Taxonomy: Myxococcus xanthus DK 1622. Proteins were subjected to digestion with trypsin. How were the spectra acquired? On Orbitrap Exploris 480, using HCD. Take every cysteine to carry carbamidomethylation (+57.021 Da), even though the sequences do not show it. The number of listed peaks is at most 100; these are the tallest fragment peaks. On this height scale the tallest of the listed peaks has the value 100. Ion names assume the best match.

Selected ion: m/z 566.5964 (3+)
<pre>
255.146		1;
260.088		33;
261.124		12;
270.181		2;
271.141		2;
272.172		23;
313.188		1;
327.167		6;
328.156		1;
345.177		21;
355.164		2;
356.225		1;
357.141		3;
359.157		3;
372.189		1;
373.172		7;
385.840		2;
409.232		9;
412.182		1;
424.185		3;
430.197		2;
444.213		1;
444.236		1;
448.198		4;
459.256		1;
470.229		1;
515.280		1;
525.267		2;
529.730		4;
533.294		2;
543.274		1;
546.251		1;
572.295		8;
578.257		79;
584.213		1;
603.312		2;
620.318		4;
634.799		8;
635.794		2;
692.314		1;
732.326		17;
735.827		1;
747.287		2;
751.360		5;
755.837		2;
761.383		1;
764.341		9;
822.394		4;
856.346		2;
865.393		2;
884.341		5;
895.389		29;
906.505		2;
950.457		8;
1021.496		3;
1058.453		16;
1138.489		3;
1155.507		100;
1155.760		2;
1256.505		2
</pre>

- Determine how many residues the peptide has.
  Residue count: 14.

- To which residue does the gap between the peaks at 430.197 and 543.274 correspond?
  The step is 113.077; leucine or isoleucine (L/I) has residue mass 113.084 and matches it.

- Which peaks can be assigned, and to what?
  272.172: y2; 409.232: y3; 572.295: y4; 732.326: y5; 895.389: y6; 448.198: y6 2+; 1058.453: y7; 529.730: y7 2+; 1155.507: y8; 578.257: y8 2+; 634.799: y9 2+; 692.314: y10 2+; 735.827: y11 2+; 764.341: y12 2+; 430.197: b5; 543.274: b6; 255.146: y2-NH3; 1138.489: y8-NH3; 412.182: b5-H2O; 525.267: b6-H2O; 515.280: a6; 260.088: int(GSD); 261.124: int(PY); 359.157: int(VGSD); 373.172: int(GSDI); 424.185: int(PYY); 747.287: int(PYYCY); 884.341: int(PYYCYH)

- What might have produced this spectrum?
  AVGSDIPYYCYHPR, probability 0.99

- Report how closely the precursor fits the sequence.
  Expected m/z 566.5962; deviation +0.3 ppm.

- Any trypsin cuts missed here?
  Zero.

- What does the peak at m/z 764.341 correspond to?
  m/z 764.341 is due to y12 2+, that is, the last 12 residues (GSDIPYYCYHPR), charge 2+.

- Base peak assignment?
  Peak at m/z 1155.507, assigned y8: the last 8 residues (PYYCYHPR), charge 1+.